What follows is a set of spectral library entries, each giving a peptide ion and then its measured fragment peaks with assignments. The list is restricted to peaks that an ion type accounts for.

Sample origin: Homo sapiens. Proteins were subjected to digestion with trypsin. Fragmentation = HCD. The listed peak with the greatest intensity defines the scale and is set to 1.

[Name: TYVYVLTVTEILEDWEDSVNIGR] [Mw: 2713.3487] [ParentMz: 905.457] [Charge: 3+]
mz: 136.076; intensity: 0.36; ann: imm(Y)
mz: 159.092; intensity: 0.59; ann: imm(W)
mz: 173.129; intensity: 0.09; ann: internal TV-CO
mz: 175.119; intensity: 0.21; ann: y1
mz: 183.113; intensity: 0.07; ann: internal TV-H2O
mz: 197.129; intensity: 0.08; ann: internal LT-H2O
mz: 199.181; intensity: 0.07; ann: internal IL-CO
mz: 200.139; intensity: 0.06; ann: internal NI-CO
mz: 201.124; intensity: 0.15; ann: internal TV
mz: 213.160; intensity: 0.06; ann: internal VL
mz: 215.139; intensity: 0.16; ann: internal LT
mz: 227.176; intensity: 0.06; ann: internal IL
mz: 228.134; intensity: 0.06; ann: internal NI
mz: 231.098; intensity: 0.18; ann: internal TE
mz: 232.141; intensity: 0.42; ann: y2
mz: 235.144; intensity: 0.16; ann: internal YV-CO
mz: 237.124; intensity: 1.00; ann: a2
mz: 243.134; intensity: 0.11; ann: internal EI
mz: 263.139; intensity: 0.29; ann: internal YV
mz: 265.118; intensity: 0.88; ann: b2
mz: 274.119; intensity: 0.07; ann: internal DW-CO
mz: 302.113; intensity: 0.06; ann: internal DW
mz: 344.182; intensity: 0.10; ann: internal TEI
mz: 345.225; intensity: 0.13; ann: y3
mz: 346.176; intensity: 0.09; ann: b3-H2O
mz: 362.207; intensity: 0.10; ann: internal VYV
mz: 364.187; intensity: 0.52; ann: b3
mz: 431.157; intensity: 0.06; ann: internal EDW
mz: 431.213; intensity: 0.07; ann: internal TVTE
mz: 442.241; intensity: 0.07; ann: y4-NH3
mz: 459.267; intensity: 0.30; ann: y4
mz: 477.271; intensity: 0.09; ann: internal YVLT
mz: 527.250; intensity: 0.23; ann: b4
mz: 558.333; intensity: 0.17; ann: y5
mz: 598.322; intensity: 0.06; ann: a5
mz: 608.309; intensity: 0.08; ann: b5-H2O
mz: 626.319; intensity: 0.19; ann: b5
mz: 645.368; intensity: 0.54; ann: y6
mz: 721.392; intensity: 0.06; ann: b6-H2O
mz: 739.402; intensity: 0.09; ann: b6
mz: 760.395; intensity: 0.59; ann: y7
mz: 822.439; intensity: 0.13; ann: b7-H2O
mz: 840.451; intensity: 0.07; ann: b7
mz: 871.427; intensity: 0.07; ann: y8-H2O
mz: 889.438; intensity: 0.60; ann: y8
mz: 921.508; intensity: 0.08; ann: b8-H2O
mz: 1075.517; intensity: 0.46; ann: y9
mz: 1190.544; intensity: 0.51; ann: y10
mz: 1301.576; intensity: 0.09; ann: y11-H2O
mz: 1319.587; intensity: 0.47; ann: y11
mz: 1432.671; intensity: 0.32; ann: y12
mz: 1545.755; intensity: 0.09; ann: y13
mz: 1775.845; intensity: 0.09; ann: y15
Estimated confidence: very high, 99%

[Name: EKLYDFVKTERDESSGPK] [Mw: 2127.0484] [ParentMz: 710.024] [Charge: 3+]
mz: 102.055; intensity: 0.03; ann: a1
mz: 120.081; intensity: 0.12; ann: imm(F)
mz: 127.087; intensity: 0.05; ann: internal GP-CO
mz: 129.102; intensity: 1.00; ann: y1-H2O
mz: 130.086; intensity: 0.03; ann: y1-NH3
mz: 136.076; intensity: 0.12; ann: imm(Y)
mz: 147.113; intensity: 0.06; ann: y1
mz: 155.081; intensity: 0.04; ann: internal GP
mz: 226.155; intensity: 0.06; ann: y2-H2O
mz: 240.134; intensity: 0.40; ann: b2-H2O
mz: 244.165; intensity: 0.14; ann: y2
mz: 258.145; intensity: 0.08; ann: b2
mz: 263.102; intensity: 0.04; ann: internal DF
mz: 279.098; intensity: 0.06; ann: internal YD
mz: 301.187; intensity: 0.09; ann: y3
mz: 353.219; intensity: 0.11; ann: b3-H2O
mz: 371.230; intensity: 0.11; ann: b3
mz: 388.219; intensity: 0.05; ann: y4
mz: 392.182; intensity: 0.09; ann: internal LYD
mz: 426.165; intensity: 0.06; ann: internal YDF
mz: 475.253; intensity: 0.06; ann: y5
mz: 604.292; intensity: 0.05; ann: y6
mz: 617.306; intensity: 0.08; ann: y11++
mz: 666.842; intensity: 0.06; ann: y12++
mz: 704.023; intensity: 0.03; ann: p-H2O+++
mz: 704.355; intensity: 0.05; ann: p-H2O+++ 13C
mz: 740.375; intensity: 0.21; ann: y13++
mz: 789.379; intensity: 0.03; ann: y14-NH3++
mz: 797.888; intensity: 0.20; ann: y14++
mz: 875.417; intensity: 0.04; ann: y8
mz: 879.420; intensity: 0.28; ann: y15++
mz: 927.453; intensity: 0.04; ann: y16-NH3++
mz: 935.962; intensity: 0.20; ann: y16++
mz: 1233.607; intensity: 0.08; ann: y11
Estimated confidence: very high, 99%